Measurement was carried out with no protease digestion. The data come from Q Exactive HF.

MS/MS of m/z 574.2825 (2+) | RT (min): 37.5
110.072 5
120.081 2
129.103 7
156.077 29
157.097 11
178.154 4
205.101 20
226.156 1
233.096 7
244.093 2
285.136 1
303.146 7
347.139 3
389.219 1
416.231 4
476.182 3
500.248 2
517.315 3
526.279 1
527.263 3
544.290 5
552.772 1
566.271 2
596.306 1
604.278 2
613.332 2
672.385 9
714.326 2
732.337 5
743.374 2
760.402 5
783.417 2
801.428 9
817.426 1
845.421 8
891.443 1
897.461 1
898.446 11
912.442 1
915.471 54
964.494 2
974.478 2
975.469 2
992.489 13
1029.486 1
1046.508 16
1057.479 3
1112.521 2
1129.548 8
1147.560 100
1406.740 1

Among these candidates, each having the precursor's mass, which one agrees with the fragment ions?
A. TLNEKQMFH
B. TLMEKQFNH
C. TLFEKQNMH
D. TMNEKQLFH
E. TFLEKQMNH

D. Count the b and y ions that match: 5 for A, 3 for B, 3 for C, 15 for D and 3 for E.

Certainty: almost certain
Peak labels: 156.08 y1, 303.15 y2, 416.23 y3, 544.29 y4, 672.39 y5, 801.43 y6, 915.47 y7, 1046.51 y8, 233.10 b2, 347.14 b3, 476.18 b4, 604.28 b5, 732.34 b6, 845.42 b7, 992.49 b8, 285.14 y2-H2O, 526.28 y4-H2O, 527.26 y4-NH3, 783.42 y6-H2O, 897.46 y7-H2O, 898.45 y7-NH3, 1029.49 y8-NH3, 714.33 b6-H2O, 974.48 b8-H2O, 975.47 b8-NH3, 205.10 a2, 817.43 a7, 964.49 a8, 1147.56 p, 244.09 internal NE, 389.22 internal QLF, 500.25 internal NEKQ, 517.32 internal KQLF, 110.07 imm(H), 120.08 imm(F)